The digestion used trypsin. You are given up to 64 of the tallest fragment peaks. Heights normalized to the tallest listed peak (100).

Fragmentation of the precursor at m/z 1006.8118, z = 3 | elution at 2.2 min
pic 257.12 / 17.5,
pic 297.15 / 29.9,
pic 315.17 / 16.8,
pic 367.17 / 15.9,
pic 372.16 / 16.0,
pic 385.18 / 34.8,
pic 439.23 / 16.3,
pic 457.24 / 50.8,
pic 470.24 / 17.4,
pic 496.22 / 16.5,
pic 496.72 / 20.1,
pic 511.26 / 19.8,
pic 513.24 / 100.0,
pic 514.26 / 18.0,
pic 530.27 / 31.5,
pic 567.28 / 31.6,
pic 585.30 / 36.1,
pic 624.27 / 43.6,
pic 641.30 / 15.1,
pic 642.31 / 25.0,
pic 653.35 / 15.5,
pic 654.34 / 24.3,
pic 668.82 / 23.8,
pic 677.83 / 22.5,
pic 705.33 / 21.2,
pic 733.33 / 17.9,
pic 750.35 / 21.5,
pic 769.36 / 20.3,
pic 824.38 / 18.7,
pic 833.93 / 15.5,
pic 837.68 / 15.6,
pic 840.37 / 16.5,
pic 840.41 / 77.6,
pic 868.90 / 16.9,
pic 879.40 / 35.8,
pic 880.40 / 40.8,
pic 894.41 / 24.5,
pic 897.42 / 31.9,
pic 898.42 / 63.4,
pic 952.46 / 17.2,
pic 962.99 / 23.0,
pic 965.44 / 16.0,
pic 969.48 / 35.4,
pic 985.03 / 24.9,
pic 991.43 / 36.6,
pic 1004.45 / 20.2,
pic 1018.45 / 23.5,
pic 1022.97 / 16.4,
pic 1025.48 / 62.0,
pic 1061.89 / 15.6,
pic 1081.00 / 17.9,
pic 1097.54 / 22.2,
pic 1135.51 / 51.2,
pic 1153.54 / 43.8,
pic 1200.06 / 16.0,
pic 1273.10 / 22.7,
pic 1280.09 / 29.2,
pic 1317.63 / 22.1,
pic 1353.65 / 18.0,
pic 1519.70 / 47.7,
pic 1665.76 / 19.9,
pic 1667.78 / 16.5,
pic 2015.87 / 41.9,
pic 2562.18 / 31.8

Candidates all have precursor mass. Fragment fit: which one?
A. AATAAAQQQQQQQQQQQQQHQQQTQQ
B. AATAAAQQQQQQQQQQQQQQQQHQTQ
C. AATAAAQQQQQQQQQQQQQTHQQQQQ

B
Series b and y, matched ions: 15 for A, 17 for B and 15 for C.

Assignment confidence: 98%
Ion assignments: 257.12 is y4^2+, 297.15 is b4-18, 315.17 is b4, 367.17 is HQT internal, 385.18 is y6^2+, 439.23 is b6-18, 457.24 is b6, 496.22 is y4-17, 513.24 is y4, 585.30 is b7, 624.27 is y5-17, 641.30 is y5, 705.33 is y11^2+, 769.36 is y6, 879.40 is y7-18, 880.40 is y7-17, 897.42 is y7, 952.46 is b10-17, 969.48 is b10, 1025.48 is y8, 1081.00 is y17-17^2+, 1097.54 is b11, 1153.54 is y9, 1273.10 is y20-17^2+, 1353.65 is b13, 1519.70 is y12-18, 1665.76 is y13, 2562.18 is y20